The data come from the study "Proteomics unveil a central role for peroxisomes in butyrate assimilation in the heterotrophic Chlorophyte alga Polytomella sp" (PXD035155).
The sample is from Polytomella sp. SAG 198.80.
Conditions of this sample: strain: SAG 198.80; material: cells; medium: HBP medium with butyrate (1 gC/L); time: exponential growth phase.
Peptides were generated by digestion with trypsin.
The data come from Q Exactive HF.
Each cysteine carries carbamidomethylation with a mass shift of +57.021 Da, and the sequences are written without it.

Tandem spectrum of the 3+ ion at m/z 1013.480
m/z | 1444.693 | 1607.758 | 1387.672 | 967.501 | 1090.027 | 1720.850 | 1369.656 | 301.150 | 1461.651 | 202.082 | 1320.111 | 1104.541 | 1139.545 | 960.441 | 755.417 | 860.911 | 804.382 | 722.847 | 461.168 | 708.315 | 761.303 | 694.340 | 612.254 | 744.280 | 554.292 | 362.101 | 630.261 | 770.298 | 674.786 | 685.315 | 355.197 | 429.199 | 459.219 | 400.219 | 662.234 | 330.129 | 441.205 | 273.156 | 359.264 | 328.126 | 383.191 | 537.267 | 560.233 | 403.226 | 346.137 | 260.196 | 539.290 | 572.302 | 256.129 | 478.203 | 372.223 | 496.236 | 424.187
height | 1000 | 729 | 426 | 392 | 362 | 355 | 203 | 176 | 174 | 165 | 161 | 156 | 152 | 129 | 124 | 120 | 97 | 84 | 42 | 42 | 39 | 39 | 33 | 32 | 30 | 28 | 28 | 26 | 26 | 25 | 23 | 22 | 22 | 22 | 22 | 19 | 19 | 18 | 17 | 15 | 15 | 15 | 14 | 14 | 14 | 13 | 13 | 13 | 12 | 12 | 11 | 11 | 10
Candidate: SNVVDDMVGSNSILYGPGEHPDHCVVIK (99%)
Modified residues: only the fixed ones; Cleavages seen: 14 of 27; From protein: inositol-3-phosphate synthase (PPAR00522_LOCUS19933, A0A7S0VHK9); Position in protein: 357-384; Residues whose order the peaks leave open: S1-N2, G9-I13, P17-H20, P21-D22, H23-V25, I27-K28
Peaks accounted for: y2 (260.196), y3 (359.264), y6 (755.417), y8 (967.501), y12 (1387.672), y12^2 (694.340), y13 (1444.693), y13^2 (722.847), y14 (1607.758), y14^2 (804.382), y15 (1720.850), y20^2 (1090.027), y24^2 (1320.111), y25^2 (1369.656), b2 (202.082), b3 (301.150), b4 (400.219), b6 (630.261), b7 (761.303), b4-NH3 (383.191), b6-H2O (612.254), b7-NH3 (744.280), a3 (273.156), a4 (372.223), internal VDD (330.129), internal GSNS (346.137), internal DDM (362.101), internal VVDD (429.199), internal VDDM (461.168), internal PDHCVV (708.315)